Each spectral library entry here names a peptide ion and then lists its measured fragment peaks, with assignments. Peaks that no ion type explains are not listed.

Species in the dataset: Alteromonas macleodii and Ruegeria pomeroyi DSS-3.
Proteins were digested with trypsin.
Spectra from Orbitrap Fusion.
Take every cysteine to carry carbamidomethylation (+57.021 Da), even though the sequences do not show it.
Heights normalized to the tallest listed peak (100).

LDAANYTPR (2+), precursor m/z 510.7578
158.092 6 y1-NH3
159.076 9 internal DA-CO
175.119 28 y1
186.087 5 internal AN
187.071 13 internal DA
201.123 48 a2
229.118 100 b2
250.118 5 internal NY-CO
255.145 34 y2-NH3
257.124 6 internal AAN
258.108 8 internal DAA
272.172 37 y2
278.113 5 internal NY
300.155 37 b3
356.192 7 y3-NH3
362.171 8 internal YTP
373.219 31 y3
518.270 6 y4-H2O
536.282 39 y4
633.299 12 y5-NH3
650.324 81 y5
704.341 8 y6-NH3
721.362 59 y6
792.399 90 y7
890.402 5 y8-NH3
907.426 70 y8
Probability: 99%

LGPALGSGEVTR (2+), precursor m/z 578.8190
155.081 16 internal GP
169.097 25 internal PA
171.113 3 b2
175.119 9 y1
226.118 20 internal GPA
240.134 2 internal LGS-H2O
240.170 3 a3
258.144 6 internal LGS
259.142 2 y2-NH3
268.165 12 b3
282.181 8 internal PAL
311.207 21 a4
339.202 17 b4
375.235 5 y3
424.292 11 a5
452.287 4 b5
484.761 2 y10-H2O²⁺
493.767 18 y10²⁺
522.279 2 y11²⁺
561.298 9 y5
648.330 15 y6
687.341 3 y7-H2O
688.328 3 y7-NH3
705.351 100 y7
800.424 2 y8-H2O
818.435 50 y8
889.473 24 y9
986.530 5 y10
1043.546 6 y11
Probability: 99%

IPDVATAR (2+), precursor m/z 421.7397
158.092 11 y1-NH3
173.092 4 internal AT
175.119 46 y1
183.149 8 a2
185.092 38 internal PD-CO
187.108 6 internal DV-CO
211.143 5 b2
213.087 62 internal PD
215.103 3 internal DV
229.131 4 y2-NH3
246.156 6 y2
312.155 16 internal PDV
326.171 3 b3
330.175 4 y3-NH3
347.203 18 y3
356.194 4 y7-H2O²⁺
365.198 75 y7²⁺
383.192 4 internal PDVA
401.217 3 y4-NH3
418.240 51 y4
499.300 2 y5-H2O
517.309 81 y5
614.323 3 y6-H2O
615.314 3 y6-NH3
632.335 100 y6
729.387 53 y7
Probability: 99%

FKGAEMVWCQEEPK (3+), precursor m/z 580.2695
158.092 9 b3-H2O²⁺
159.092 100 imm W
226.155 11 y2-H2O
244.165 60 y2
258.107 20 internal GAE
276.170 9 b2
355.197 24 y3-H2O
369.139 6 internal QEE-H2O
387.152 9 internal QEE
389.148 11 internal GAEM
418.138 12 internal CQE
502.249 11 y4
533.270 14 b5
547.180 12 internal CQEE
612.298 7 y5-H2O
613.282 14 y5-NH3
630.308 18 y5
664.310 34 b6
763.380 25 b7
790.336 46 y6
976.418 35 y7
Probability: 99%